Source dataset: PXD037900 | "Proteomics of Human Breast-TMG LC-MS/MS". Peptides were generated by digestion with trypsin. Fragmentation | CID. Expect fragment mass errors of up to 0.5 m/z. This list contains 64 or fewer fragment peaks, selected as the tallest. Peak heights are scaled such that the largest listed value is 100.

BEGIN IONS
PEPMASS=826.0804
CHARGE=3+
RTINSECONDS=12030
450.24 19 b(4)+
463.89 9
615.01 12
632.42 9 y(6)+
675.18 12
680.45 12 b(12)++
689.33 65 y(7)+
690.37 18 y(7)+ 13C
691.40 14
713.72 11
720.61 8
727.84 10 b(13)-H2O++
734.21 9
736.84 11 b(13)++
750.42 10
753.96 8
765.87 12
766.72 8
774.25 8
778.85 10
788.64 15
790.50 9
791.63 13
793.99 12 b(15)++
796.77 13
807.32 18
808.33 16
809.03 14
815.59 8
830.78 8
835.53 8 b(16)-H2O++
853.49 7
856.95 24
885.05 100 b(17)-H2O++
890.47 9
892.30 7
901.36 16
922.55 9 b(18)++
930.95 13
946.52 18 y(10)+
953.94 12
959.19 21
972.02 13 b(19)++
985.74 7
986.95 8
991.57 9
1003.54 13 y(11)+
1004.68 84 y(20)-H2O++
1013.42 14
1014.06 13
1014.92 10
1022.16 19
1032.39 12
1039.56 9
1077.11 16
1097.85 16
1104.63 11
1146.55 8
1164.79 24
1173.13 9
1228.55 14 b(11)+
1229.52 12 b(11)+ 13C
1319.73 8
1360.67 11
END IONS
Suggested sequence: SYAQPQPLDEVMIGGTVGVVEASK isolated at M+1 [85%]; or other [15%]
Mods: none; Theoretical neutral mass: 2474.2363 Da; Matched intensity: 43%; Bond coverage: 9 of 23